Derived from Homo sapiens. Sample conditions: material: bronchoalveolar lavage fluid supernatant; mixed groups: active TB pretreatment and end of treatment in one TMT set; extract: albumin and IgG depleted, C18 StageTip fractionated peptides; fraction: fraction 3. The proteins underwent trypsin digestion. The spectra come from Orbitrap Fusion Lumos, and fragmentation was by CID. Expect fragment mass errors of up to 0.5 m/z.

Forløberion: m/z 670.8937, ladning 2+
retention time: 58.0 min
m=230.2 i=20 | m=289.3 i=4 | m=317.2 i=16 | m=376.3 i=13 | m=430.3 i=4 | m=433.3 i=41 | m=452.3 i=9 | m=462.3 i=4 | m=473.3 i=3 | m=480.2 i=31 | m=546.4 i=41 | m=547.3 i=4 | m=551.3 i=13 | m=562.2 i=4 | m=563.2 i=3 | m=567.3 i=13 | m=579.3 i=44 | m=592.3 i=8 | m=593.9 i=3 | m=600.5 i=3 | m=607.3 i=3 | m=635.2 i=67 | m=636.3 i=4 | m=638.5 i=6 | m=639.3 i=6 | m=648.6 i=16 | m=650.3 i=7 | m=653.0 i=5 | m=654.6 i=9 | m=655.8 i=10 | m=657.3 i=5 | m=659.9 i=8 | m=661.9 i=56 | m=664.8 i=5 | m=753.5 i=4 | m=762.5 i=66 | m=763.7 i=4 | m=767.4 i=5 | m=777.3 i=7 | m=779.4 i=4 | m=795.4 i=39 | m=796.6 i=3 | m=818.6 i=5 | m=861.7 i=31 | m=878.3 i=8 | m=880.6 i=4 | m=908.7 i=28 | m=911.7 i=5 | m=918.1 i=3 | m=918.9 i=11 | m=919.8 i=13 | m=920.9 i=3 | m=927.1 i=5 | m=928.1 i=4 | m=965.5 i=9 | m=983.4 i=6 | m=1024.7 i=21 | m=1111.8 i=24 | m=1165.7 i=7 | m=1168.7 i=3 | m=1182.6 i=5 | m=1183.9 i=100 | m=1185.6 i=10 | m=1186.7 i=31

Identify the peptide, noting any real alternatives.
(tmt)-SYVSEIGK(tmt)
Confidence: near certain

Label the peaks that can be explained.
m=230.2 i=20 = none | m=289.3 i=4 = a(1) | m=317.2 i=16 = b(1) | m=376.3 i=13 = y(1) | m=430.3 i=4 = none | m=433.3 i=41 = y(2) | m=452.3 i=9 = a(2) | m=462.3 i=4 = b(2)-H2O | m=473.3 i=3 = none | m=480.2 i=31 = b(2) | m=546.4 i=41 = y(3) | m=547.3 i=4 = y(3) isotope | m=551.3 i=13 = a(3) | m=562.2 i=4 = none | m=563.2 i=3 = none | m=567.3 i=13 = none | m=579.3 i=44 = b(3) | m=592.3 i=8 = none | m=593.9 i=3 = none | m=600.5 i=3 = none | m=607.3 i=3 = none | m=635.2 i=67 = none | m=636.3 i=4 = none | m=638.5 i=6 = a(4) | m=639.3 i=6 = none | m=648.6 i=16 = none | m=650.3 i=7 = none | m=653.0 i=5 = none | m=654.6 i=9 = none | m=655.8 i=10 = none | m=657.3 i=5 = none | m=659.9 i=8 = none | m=661.9 i=56 = parent-H2O^2 | m=664.8 i=5 = none | m=753.5 i=4 = none | m=762.5 i=66 = y(5) | m=763.7 i=4 = y(5) isotope | m=767.4 i=5 = none | m=777.3 i=7 = none | m=779.4 i=4 = none | m=795.4 i=39 = b(5) | m=796.6 i=3 = b(5) isotope | m=818.6 i=5 = none | m=861.7 i=31 = y(6) | m=878.3 i=8 = none | m=880.6 i=4 = a(6) | m=908.7 i=28 = b(6) | m=911.7 i=5 = none | m=918.1 i=3 = none | m=918.9 i=11 = none | m=919.8 i=13 = none | m=920.9 i=3 = none | m=927.1 i=5 = none | m=928.1 i=4 = none | m=965.5 i=9 = b(7) | m=983.4 i=6 = none | m=1024.7 i=21 = y(7) | m=1111.8 i=24 = none | m=1165.7 i=7 = none | m=1168.7 i=3 = none | m=1182.6 i=5 = none | m=1183.9 i=100 = none | m=1185.6 i=10 = none | m=1186.7 i=31 = none